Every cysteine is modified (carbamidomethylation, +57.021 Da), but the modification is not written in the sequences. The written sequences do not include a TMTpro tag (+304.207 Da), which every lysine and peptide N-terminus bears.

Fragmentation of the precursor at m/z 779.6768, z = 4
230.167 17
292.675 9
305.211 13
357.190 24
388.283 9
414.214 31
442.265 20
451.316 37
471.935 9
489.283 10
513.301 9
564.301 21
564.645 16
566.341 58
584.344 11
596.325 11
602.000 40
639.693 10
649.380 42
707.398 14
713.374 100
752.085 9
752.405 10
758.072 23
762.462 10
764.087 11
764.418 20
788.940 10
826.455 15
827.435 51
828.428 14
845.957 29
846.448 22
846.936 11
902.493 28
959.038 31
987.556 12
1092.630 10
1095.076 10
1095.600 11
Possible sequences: {"HAAENPGKYNILGTNTIM(ox)DK": 0.99}
Mods: oxidation on M18
Precursor error: -5.5 ppm
Bond coverage: 15 of 19
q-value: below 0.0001
Neutral mass: 3114.678 Da
Ion assignments: 292.68 [b3++] | 305.21 [cleaved tag] | 357.19 [y3++] | 414.21 [b5++] | 442.27 [b1] | 451.32 [y1] | 471.94 [b8+++] | 513.30 [b2] | 564.30 [b10+++] | 566.34 [y2] | 584.34 [b3] | 602.00 [b11+++] | 639.69 [b12+++] | 649.38 [y3-CH4SO] | 707.40 [b8++] | 713.37 [y3] | 762.46 [y4-CH4SO] | 764.09 [b16+++] | 764.42 [b16+++ iso1] | 788.94 [b9++] | 826.46 [y4] | 827.44 [b5] | 845.96 [b10++] | 902.49 [b11++] | 959.04 [b12++] | 987.56 [b13++] | 1095.08 [b15++]

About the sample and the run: The study covers Homo sapiens and Bos taurus. The sample: strain: Expi293; material: cell line tryptic peptides; treatment: Tris quench. Digested with trypsin. Mass spectrometer: Orbitrap Ascend. Fragmentation method: HCD.